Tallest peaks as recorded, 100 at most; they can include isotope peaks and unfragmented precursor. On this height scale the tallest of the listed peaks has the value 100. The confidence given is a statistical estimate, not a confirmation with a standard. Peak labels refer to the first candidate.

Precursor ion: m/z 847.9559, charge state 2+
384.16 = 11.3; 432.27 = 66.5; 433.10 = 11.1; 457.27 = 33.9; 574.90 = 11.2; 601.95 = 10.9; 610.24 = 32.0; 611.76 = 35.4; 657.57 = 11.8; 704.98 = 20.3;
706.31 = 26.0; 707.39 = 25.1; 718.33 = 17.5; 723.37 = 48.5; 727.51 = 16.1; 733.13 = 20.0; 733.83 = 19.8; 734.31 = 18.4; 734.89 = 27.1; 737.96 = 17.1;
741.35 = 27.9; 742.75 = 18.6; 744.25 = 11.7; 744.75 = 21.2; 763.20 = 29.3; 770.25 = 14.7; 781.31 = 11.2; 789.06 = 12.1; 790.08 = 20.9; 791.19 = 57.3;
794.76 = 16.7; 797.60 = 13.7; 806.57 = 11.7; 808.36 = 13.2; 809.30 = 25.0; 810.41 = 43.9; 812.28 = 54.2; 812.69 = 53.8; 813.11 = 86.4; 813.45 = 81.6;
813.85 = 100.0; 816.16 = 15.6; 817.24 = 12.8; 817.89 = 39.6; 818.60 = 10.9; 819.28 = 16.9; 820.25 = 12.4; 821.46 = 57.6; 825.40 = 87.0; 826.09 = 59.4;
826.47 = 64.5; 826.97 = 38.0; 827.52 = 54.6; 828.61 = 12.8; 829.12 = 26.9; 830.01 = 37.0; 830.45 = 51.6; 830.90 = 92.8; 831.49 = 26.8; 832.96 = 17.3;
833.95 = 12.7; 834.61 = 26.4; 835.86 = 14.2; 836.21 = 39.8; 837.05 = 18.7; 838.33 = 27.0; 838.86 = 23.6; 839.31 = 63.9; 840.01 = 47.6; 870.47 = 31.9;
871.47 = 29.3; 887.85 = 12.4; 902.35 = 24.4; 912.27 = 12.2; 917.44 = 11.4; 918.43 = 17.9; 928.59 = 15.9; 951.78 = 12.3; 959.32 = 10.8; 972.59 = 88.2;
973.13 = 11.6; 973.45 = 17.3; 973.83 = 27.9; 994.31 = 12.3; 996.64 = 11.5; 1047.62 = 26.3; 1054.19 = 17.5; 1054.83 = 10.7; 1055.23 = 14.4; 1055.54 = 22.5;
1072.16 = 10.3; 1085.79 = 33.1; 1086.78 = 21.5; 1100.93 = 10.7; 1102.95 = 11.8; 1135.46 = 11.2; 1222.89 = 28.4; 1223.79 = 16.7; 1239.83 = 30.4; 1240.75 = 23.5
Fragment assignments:
457.27,y5
610.24,b6
611.76,y12++
706.31,b7-NH3
723.37,b7
791.19,y16++
825.40,y9
839.31,parent-H2O++
870.47,b8
972.59,y10
1085.79,y11
1086.78,y11 M+1
Matches: {"NGSTLHLFPSALPGGAR": "fairly high, 90%"}
Mods: none; Molecular formula: C75H119N23O22; Theoretical neutral mass: 1693.8900 Da; Precursor mass error: +4.3 ppm; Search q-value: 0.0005; Measured neutral mass: 1693.897 Da; Order not shown by the fragments: G2-L5, P9-L12, P13-R17

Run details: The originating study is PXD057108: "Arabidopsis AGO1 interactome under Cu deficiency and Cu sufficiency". Sample species: Arabidopsis thaliana. Experimental condition: strain: Col-0; material: seedlings; time: 12 days growth; extract: Strep-Tactin affinity purification of TST-AGO1 complexes. For digestion, trypsin was used. Fragment spectra were generated by CID and measured on Orbitrap Fusion. MS2 resolution: low (0.5 m/z tolerance).